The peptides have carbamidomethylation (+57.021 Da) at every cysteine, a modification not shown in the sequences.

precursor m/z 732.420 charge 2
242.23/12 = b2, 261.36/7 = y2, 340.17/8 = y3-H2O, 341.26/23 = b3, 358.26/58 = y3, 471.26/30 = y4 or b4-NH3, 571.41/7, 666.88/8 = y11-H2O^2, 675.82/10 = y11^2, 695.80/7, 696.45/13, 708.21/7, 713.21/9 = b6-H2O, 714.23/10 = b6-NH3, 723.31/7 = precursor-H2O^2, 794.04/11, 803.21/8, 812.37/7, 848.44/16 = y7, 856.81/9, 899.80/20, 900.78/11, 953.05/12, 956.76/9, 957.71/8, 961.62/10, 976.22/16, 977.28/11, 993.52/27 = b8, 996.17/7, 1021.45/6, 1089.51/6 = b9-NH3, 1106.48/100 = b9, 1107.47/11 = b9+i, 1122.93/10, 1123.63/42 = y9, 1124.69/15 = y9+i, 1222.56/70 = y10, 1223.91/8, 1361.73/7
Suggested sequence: IKVFQDYVLPNK, 99%
Modified residues: none
Theoretical neutral mass: 1462.8184 Da
Protein match: Lipoprotein (lp_2350, F9UQQ2)
Position in protein: 62-73
Taxon: Lactiplantibacillus plantarum

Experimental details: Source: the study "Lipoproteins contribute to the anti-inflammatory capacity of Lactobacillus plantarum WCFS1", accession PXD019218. Sample from Lactiplantibacillus plantarum WCFS1. Culture supernatant proteins TCA-precipitated, SDS-PAGE, five gel slices per sample, in-gel trypsin digestion, C18 cleanup, nanoLC (EASY-nLC) on LTQ Orbitrap XL, label-free quantitation. The sample: strain: WCFS1; material: culture supernatant proteins; medium: chemically defined medium; extract: TCA precipitation, SDS-PAGE gel slices; genotype: lgt deletion mutant; fraction: gel slice 5. The protease here was trypsin. Fragmentation method: CID. Fragment m/z values are accurate only to about 0.5.